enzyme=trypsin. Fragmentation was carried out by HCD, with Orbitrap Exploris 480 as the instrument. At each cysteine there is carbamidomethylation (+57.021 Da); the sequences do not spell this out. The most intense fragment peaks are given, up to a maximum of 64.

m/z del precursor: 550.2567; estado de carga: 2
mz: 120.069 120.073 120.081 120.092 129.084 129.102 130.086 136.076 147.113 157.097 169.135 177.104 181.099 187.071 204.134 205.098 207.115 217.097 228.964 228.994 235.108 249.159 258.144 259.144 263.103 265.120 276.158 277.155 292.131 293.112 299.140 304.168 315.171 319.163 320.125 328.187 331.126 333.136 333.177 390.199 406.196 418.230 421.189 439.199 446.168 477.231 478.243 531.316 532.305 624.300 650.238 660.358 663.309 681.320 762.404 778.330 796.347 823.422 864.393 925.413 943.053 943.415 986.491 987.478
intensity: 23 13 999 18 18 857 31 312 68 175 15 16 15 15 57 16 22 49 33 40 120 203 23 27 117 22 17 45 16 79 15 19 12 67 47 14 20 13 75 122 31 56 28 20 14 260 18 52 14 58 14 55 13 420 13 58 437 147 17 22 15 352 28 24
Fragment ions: 147.11 = y1; 276.16 = y2; 333.18 = y3; 390.20 = y4; 477.23 = y5; 624.30 = y6; 681.32 = y7; 796.35 = y8; 943.42 = y9; 157.10 = b2; 304.17 = b3; 130.09 = y1-NH3; 258.14 = y2-H2O; 663.31 = y7-H2O; 925.41 = y9-H2O; 129.10 = a2; 177.10 = internal-GF-CO; 187.07 = internal-GE; 205.10 = internal-GF; 207.12 = internal-FS-CO; 217.10 = internal-FS-H2O; 235.11 = internal-FS; 263.10 = internal-FD; 292.13 = internal-GFS; 320.13 = internal-FDG; 331.13 = internal-SGGE; 120.08 = imm(F)
Interpretation: GVFDGFSGGEK
Estimated confidence: 0.99
Other contenders: none in contention
Cleavages seen: 9 of 10 | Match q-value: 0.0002 | Stretches of unproven order: G1-V2
Looks chimeric with: LYYEIVDGK, charge 2, m/z 550.29; its peaks: 204.13 = y2; 277.16 = b2; 319.16 = y3; 418.23 = y4; 531.32 = y5; 660.36 = y6; 823.42 = y7; 986.49 = y8